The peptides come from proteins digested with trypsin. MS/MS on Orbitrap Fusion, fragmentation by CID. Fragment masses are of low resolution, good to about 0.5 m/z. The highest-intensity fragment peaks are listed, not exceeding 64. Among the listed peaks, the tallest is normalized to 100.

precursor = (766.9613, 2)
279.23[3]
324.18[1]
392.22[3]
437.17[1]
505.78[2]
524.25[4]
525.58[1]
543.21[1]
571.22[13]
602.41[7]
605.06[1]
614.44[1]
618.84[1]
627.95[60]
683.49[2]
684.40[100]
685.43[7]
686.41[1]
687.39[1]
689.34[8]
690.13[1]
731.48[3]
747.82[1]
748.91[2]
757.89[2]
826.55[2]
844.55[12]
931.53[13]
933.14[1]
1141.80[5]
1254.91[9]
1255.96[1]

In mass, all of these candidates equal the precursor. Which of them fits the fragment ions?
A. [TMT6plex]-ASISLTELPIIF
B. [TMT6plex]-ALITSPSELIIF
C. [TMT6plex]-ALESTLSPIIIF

C, [TMT6plex]-ALESTLSPIIIF. How many b and y ions match? 7 for A, 6 for B and 11 for C.

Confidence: 0.99
Matched peaks: {"y2": 279.23, "y3": 392.22, "y6": 689.34, "b5": 731.48, "b6": 844.55, "b7": 931.53, "b9": 1141.80, "b10": 1254.91, "b6-H2O": 826.55, "p-H2O++": 757.89, "b10 isotope": 1255.96}